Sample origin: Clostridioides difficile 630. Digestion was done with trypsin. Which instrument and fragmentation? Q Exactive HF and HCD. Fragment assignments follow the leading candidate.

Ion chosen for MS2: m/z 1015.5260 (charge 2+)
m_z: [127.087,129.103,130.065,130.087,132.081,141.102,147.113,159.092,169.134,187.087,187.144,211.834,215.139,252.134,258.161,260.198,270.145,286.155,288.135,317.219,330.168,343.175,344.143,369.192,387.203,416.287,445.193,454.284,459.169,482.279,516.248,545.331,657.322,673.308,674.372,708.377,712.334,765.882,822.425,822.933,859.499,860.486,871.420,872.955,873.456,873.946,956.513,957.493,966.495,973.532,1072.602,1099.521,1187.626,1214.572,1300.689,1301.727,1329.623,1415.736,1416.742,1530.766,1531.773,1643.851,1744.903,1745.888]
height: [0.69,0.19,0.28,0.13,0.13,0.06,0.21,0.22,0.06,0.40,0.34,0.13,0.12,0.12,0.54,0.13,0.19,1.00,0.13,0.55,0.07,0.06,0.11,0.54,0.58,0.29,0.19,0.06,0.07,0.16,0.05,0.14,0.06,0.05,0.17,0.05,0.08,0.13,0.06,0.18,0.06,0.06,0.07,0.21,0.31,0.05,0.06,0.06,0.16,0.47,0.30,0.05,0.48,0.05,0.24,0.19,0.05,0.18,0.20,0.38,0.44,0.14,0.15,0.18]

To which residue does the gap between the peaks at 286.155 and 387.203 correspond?
The difference is 101.048, which corresponds to threonine (T), residue mass 101.048.

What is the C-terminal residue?
K = lysine.

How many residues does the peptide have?
It contains 17 residues.

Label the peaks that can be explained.
- 147.113: y1 +K
- 260.198: y2 +L
- 317.219: y3 +G
- 416.287: y4 +V
- 545.331: y5 +E
- 674.372: y6 +E
- 859.499: y7 +K[Carbamidomethyl]
- 973.532: y8 +N
- 1072.602: y9 +V
- 1187.626: y10 +D
- 1415.736: y12 +DL
- 708.377: y12++
- 1530.766: y13 +D
- 765.882: y13++
- 1643.851: y14 +I
- 822.425: y14++
- 1744.903: y15 +T
- 872.955: y15++
- 286.155: b2 +VW
- 387.203: b3 +T
- 129.103: y1-H2O
- 130.087: y1-NH3
- 956.513: y8-NH3
- 369.192: b3-H2O
- 482.279: b4-H2O
- 712.334: b6-H2O
- 258.161: a2
- 187.144: int(TI-CO)
- 215.139: int(TI)
- 288.135: int(WT)
- 330.168: int(TID)
- 344.143: int(IDD)
- 445.193: int(TIDD)
- 459.169: int(DDLD)
- 516.248: int(WTID)
- 159.092: imm W
- 873.456: y15++ M+1
- 1416.742: y12 M+1
- 1531.773: y13 M+1

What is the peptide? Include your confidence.
1) VWTIDDLDVNK[Carbamidomethyl]EEVGLK [0.90]

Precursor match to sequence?
The computed m/z is 1015.5257; the error is therefore +0.3 ppm.

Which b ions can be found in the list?
b2 and b3.

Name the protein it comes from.
Electron transfer flavoprotein small subunit (etfB1, Q188I4), residues 203 to 219.

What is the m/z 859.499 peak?
At m/z 859.499: y7, corresponding to the last 7 residues (KEEVGLK), charge 1+.